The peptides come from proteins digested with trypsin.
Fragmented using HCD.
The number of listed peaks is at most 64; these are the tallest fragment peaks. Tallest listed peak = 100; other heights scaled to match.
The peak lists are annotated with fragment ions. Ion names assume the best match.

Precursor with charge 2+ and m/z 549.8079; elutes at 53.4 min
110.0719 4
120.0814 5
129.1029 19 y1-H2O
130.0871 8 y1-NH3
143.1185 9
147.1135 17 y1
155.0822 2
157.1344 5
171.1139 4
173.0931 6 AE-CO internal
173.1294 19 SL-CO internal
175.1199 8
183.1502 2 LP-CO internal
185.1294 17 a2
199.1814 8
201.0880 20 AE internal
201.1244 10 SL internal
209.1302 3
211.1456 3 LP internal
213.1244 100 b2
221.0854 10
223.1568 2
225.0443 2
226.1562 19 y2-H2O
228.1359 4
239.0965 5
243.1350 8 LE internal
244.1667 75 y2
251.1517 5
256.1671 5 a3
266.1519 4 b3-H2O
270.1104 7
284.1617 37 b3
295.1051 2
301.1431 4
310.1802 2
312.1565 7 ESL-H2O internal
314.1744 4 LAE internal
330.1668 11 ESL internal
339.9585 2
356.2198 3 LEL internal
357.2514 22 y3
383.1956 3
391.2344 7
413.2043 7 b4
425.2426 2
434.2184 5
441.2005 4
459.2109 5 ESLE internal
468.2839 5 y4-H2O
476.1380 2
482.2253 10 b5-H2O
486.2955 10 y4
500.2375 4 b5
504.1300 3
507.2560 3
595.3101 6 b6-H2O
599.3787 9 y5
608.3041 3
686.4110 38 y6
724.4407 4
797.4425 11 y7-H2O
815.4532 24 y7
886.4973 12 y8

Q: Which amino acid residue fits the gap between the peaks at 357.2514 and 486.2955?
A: Observed 129.0441, residue mass 129.0426, matched to glutamate (E).

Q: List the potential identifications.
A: [+42.0106]-GLAESLELPK (prob. 99%)